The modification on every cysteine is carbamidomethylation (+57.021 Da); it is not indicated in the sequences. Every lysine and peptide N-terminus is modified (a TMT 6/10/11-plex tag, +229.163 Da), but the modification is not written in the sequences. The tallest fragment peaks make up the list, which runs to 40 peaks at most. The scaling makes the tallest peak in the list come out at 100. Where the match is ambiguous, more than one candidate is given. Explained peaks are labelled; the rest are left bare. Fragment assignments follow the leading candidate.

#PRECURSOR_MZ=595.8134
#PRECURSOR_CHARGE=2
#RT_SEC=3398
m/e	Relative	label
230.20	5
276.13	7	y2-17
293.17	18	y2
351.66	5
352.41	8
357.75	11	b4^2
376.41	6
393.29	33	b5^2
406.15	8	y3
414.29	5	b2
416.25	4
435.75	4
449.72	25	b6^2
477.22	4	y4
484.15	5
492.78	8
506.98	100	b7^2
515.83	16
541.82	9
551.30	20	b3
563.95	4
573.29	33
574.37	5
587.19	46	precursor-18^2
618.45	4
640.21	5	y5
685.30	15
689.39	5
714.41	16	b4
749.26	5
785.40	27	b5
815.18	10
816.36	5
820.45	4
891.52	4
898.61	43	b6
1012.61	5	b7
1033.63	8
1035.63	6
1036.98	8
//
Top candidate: AIHYALNC (prob. 0.99)
Mods: only the fixed ones
Precursor error: +0.5 ppm
Backbone bonds with an ion: 6 of 7
Protein: CD9 antigen (CD9, P21926)
Organism: Homo sapiens
Measured neutral mass: 1189.612 Da
Termini: one end was not made by the enzyme

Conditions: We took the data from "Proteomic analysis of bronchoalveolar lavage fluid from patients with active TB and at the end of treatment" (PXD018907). Organism(s): Homo sapiens. The protease here was trypsin. Peptides were fragmented with CID and the spectra were recorded on Orbitrap Fusion Lumos. Low-resolution MS/MS; allow 0.5 m/z on fragment masses.